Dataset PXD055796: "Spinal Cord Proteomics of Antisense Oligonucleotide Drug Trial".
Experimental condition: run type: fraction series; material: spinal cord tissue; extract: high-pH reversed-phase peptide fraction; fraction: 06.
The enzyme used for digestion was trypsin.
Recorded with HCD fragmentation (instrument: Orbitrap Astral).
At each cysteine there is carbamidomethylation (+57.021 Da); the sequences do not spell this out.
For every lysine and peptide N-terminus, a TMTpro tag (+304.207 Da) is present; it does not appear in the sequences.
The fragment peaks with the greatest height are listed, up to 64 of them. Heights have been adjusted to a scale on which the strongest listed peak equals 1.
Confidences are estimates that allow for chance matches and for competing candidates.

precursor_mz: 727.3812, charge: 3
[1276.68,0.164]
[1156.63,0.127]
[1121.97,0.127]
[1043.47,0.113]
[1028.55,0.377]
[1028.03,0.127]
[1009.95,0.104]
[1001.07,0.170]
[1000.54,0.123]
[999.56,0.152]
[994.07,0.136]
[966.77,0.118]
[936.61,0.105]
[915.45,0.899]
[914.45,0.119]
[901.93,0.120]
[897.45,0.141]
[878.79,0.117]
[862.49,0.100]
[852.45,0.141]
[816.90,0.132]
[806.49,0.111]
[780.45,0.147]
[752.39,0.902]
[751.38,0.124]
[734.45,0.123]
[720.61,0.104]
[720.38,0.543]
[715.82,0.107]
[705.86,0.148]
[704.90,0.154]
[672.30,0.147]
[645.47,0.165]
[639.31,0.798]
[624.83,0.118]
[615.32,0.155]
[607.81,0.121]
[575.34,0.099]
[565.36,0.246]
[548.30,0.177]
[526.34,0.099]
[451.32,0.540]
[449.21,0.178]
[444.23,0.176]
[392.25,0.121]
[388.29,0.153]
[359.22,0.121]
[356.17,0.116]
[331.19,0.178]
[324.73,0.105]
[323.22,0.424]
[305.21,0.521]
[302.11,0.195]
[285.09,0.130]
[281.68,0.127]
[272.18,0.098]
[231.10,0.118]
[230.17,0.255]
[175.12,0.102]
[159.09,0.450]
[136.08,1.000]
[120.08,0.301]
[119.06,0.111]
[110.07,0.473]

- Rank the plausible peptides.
  SSCIYLWDANTNK
ID confidence: 0.99

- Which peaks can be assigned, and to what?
  Imm-Y 136.08; b4+ 752.39; b5+ 915.45; b3+ 639.31; y1+ 451.32; intact tag 305.21; Imm-W 159.09; b6+ 1028.55; y2+ 565.36; internal-WD 302.11; y4+ 780.45; b5-H2O+ 897.45; a6+ 1000.54; b1+ 392.25; y8-NH3++ 624.83

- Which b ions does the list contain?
  b1, b3, b4, b5 and b6.

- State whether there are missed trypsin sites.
  No site was missed.

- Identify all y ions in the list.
  y1, y2 and y4.